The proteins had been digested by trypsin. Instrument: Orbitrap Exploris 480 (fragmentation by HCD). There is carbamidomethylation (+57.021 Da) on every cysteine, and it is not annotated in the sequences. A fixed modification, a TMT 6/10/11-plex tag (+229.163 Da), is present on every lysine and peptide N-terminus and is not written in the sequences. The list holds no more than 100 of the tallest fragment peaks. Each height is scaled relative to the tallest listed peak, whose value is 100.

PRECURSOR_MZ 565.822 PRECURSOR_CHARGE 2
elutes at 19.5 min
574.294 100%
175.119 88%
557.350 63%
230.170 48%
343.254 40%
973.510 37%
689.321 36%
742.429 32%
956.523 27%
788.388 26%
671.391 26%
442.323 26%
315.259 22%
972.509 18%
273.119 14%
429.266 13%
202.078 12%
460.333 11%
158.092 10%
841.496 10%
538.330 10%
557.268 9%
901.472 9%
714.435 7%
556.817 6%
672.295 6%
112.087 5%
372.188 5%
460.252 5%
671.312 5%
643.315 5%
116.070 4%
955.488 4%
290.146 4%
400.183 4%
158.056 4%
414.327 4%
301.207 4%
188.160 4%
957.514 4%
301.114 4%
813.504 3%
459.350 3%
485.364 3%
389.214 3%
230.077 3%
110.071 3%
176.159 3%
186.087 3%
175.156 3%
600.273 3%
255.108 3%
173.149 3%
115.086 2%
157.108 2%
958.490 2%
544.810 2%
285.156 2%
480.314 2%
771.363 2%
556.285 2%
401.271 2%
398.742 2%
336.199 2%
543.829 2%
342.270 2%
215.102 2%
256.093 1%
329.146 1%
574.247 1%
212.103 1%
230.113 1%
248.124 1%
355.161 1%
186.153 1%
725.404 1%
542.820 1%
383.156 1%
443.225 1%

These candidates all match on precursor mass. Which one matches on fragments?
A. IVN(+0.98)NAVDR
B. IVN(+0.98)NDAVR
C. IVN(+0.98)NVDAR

IVN(+0.98)NAVDR, option A. How many b and y ions match? 14 for A, 10 for B and 10 for C.

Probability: 99%
Peaks accounted for: immonium R-NH3 (112.087) | y1-H2O (157.108) | y1-NH3 (158.092) | y1 (175.119) | internal-NA (186.087) | internal-VN(+0.98) (215.102) | internal-N(+0.98)N (230.077) | whole tag (230.170) | y2-NH3 (273.119) | internal-NAV (285.156) | y2 (290.146) | internal-N(+0.98)NA (301.114) | a1 (315.259) | internal-VN(+0.98)N (329.146) | b1 (343.254) | y3-NH3 (372.188) | y3 (389.214) | internal-VN(+0.98)NA (400.183) | a2 (414.327) | b2 (442.323) | y4-NH3 (443.225) | y4 (460.252) | y5-H2O (556.285) | precursor-H2O++ (556.817) | y5-NH3 (557.268) | b3 (557.350) | y5 (574.294) | y6-H2O (671.312) | b4 (671.391) | y6-NH3 (672.295) | y6 (689.321) | a5 (714.435) | b5-NH3 (725.404) | b5 (742.429) | y7-NH3 (771.363) | y7 (788.388) | a6 (813.504) | b6 (841.496) | b7 (956.523)